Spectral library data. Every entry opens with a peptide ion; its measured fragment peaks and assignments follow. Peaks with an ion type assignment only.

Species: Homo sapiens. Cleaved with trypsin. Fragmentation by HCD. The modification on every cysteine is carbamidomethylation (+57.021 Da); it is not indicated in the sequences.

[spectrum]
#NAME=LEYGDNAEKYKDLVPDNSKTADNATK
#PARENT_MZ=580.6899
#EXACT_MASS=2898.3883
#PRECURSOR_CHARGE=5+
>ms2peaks
'102.056','127' = imm. E
'129.103','344' = y1-H2O
'130.087','64' = y1-NH3
'136.077','627' = imm. Y
'147.114','134' = y1
'197.130','56' = int VP
'201.124','69' = int DL-CO
'213.089','58' = int PD
'215.140','683' = a2
'221.094','68' = int YG
'229.119','77' = int DL
'243.135','404' = b2
'248.162','74' = y2
'327.133','56' = int PDN
'336.123','47' = int YGD
'421.211','100' = y12+++
'433.245','73' = y4
'525.271','126' = y10++
'548.275','42' = y5
'582.786','41' = y11++
'583.288','48' = y11++ iso1
'619.304','107' = y6
'622.299','78' = y12-H2O++
'622.799','104' = y12-NH3++
'631.309','1000' = y12++
'680.844','68' = y13++
'720.355','270' = y7
'774.726','40' = y21+++
'794.899','60' = y15++
'813.076','49' = y22+++
'832.077','182' = y23+++
'848.454','42' = y8
'935.497','43' = y9
'1049.535','39' = y10
'1261.609','105' = y12
How sure: 99%

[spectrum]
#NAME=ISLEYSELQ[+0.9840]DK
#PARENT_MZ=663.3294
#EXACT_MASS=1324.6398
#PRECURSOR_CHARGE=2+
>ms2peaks
'129.103','98' = y1-H2O
'136.076','94' = imm. Y
'147.114','158' = y1
'173.130','555' = a2
'183.113','63' = b2-H2O
'201.125','489' = b2
'262.140','182' = y2
'296.197','186' = b3-H2O
'330.171','82' = int SLE
'373.179','101' = y3-H2O
'504.273','149' = y4
'720.342','660' = y6
'883.409','1000' = y7
'1012.467','467' = y8
'1125.543','630' = y9
'1212.574','436' = y10
How sure: 99%

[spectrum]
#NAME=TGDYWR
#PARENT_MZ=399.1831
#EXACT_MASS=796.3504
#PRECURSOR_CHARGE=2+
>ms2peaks
'131.082','333' = a2
'136.076','86' = imm. Y
'141.066','34' = b2-H2O
'157.109','11' = y1-H2O
'158.093','55' = y1-NH3
'159.077','511' = b2
'159.091','48' = imm. W
'173.056','14' = int GD
'175.120','326' = y1
'256.093','128' = b3-H2O
'274.104','305' = b3
'344.173','61' = y2-NH3
'361.199','332' = y2
'390.178','11' = p-H2O++
'507.237','15' = y3-NH3
'524.264','1000' = y3
'621.280','31' = y4-H2O
'639.291','993' = y4
'678.306','42' = y5-H2O
'696.312','929' = y5
How sure: 99%